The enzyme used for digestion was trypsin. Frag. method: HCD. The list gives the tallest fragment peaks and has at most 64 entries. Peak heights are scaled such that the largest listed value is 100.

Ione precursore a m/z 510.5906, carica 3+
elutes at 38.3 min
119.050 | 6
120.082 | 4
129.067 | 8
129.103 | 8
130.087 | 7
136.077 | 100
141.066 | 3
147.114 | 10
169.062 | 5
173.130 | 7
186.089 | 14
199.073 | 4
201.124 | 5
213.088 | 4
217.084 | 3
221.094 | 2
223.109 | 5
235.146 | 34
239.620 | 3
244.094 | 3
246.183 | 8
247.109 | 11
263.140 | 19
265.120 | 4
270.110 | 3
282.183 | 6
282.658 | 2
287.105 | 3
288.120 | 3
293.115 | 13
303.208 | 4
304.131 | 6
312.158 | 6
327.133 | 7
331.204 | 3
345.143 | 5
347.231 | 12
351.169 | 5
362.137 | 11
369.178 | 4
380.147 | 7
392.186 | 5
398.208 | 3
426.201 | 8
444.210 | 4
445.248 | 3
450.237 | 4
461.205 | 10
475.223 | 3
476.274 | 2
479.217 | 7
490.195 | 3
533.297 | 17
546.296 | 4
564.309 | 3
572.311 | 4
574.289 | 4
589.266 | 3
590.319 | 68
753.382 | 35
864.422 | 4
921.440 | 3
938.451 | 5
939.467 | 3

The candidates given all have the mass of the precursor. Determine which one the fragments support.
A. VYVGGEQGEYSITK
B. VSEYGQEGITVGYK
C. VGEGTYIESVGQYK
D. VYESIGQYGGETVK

It's D: VYESIGQYGGETVK. Compare the matched b and y ions: 2 for A, 2 for B, 2 for C and 10 for D.

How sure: 99%
Labelled peaks: y1-18 = 129.103, y1-17 = 130.087, Imm-Y = 136.077, y1 = 147.114, internal SI-28 = 173.130, internal GQ = 186.089, internal ES-18 = 199.073, internal SI = 201.124, internal ES = 217.084, internal YG = 221.094, a2 = 235.146, internal GGE = 244.094, y2 = 246.183, b2 = 263.140, internal YE-28 = 265.120, internal GET-18 = 270.110, internal GET = 288.120, internal YE = 293.115, internal GGET = 345.143, y3 = 347.231, internal YES-18 = 362.137, internal YES = 380.147, b3 = 392.186, b4-18 = 461.205, y4 = 476.274, b4 = 479.217, y5 = 533.297, y6-18 = 572.311, b5-18 = 574.289, y6 = 590.319, y7 = 753.382, y8-17 = 864.422, y9-17 = 921.440